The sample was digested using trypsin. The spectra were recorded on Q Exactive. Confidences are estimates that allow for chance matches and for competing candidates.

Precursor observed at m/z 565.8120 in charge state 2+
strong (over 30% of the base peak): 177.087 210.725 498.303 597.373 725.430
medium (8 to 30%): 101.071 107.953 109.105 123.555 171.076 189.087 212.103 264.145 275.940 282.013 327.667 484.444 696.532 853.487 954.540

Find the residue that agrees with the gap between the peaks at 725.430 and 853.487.
The distance between the peaks is 128.057, which fits the residue mass of glutamine (Q), 128.059.

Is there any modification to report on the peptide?
The answer is no.

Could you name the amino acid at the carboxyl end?
Alanine [A].

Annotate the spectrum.
* 177.087 = y2 +SA
* 498.303 = b4
* 597.373 = b5 +V
* 725.430 = b6 +Q
* 853.487 = b7 +Q
* 954.540 = b8 +T
* 171.076 = internal TS-H2O
* 189.087 = internal TS
* 101.071 = imm(Q)

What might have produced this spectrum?
- RLVEVQQTSA - almost certain, 99%

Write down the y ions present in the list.
y2.